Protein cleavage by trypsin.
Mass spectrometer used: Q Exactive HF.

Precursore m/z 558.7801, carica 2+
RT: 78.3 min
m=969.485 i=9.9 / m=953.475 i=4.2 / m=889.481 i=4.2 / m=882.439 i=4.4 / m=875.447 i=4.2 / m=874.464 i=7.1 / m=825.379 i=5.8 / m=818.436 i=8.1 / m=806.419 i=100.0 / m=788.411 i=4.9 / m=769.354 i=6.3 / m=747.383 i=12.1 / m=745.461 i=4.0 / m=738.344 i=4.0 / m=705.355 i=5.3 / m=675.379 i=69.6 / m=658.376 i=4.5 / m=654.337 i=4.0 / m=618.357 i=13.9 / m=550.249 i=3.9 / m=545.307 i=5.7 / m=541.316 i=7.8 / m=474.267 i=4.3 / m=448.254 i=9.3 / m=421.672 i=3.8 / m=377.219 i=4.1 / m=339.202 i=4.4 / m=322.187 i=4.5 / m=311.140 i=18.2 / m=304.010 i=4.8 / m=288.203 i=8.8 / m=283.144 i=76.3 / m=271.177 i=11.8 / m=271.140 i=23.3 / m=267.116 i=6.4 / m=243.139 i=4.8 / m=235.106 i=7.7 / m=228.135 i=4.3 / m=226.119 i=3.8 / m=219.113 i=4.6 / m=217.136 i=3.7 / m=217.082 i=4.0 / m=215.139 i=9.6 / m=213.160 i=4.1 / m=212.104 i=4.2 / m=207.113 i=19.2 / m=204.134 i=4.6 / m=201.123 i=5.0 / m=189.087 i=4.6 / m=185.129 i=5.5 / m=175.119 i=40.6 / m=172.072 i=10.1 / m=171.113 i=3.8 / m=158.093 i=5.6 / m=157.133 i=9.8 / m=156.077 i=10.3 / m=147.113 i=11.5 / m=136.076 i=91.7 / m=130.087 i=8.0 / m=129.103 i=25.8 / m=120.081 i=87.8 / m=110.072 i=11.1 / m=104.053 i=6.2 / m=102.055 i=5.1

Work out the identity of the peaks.
m/z 104.053: immonium M
m/z 120.081: immonium F
m/z 136.076: immonium Y
m/z 158.093: y1-NH3
m/z 171.113: int. GI
m/z 175.119: y1
m/z 201.123: int. IS
m/z 228.135: int. GGI
m/z 283.144: a2
m/z 311.140: b2
m/z 448.254: y4
m/z 618.357: y6
m/z 675.379: y7
m/z 788.411: y8-H2O
m/z 806.419: y8
m/z 969.485: y9

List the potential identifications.
1. FYMGGISSVR: 0.99

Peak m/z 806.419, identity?
You are looking at y8 at m/z 806.419, which corresponds to the last 8 residues (MGGISSVR), charge 1+.